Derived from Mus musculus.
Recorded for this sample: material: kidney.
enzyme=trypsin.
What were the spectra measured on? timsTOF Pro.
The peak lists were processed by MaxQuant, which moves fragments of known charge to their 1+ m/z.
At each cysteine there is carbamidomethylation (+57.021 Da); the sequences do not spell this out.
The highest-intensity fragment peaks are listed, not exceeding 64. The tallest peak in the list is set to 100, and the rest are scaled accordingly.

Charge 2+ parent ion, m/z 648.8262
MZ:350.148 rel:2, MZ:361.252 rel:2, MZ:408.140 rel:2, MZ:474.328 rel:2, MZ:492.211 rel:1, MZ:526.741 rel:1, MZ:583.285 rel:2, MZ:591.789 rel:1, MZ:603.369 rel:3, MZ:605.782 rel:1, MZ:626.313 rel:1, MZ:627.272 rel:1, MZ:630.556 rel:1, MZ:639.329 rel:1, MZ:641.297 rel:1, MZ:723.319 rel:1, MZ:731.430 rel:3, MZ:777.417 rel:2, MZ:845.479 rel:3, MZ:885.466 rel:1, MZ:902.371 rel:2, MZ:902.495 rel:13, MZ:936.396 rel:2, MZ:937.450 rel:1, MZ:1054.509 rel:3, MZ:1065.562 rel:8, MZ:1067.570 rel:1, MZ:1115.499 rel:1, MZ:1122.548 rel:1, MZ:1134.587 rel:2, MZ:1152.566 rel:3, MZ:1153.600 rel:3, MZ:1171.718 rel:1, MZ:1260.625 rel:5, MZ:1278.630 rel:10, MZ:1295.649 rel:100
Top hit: GSSYGNQELK[hydroxyisobutyryl]K [85%]
Molecular formula: C55H89N15O21; Theoretical neutral mass: 1295.6357 Da; Mass error: +1.6 ppm; Species: Mus musculus
Peak assignments:
y3	474.33
y4	603.37
y5	731.43
y6	845.48
y7	902.50
y8	1065.56
b9	936.40
y7-NH3	885.47
y9-H2O	1134.59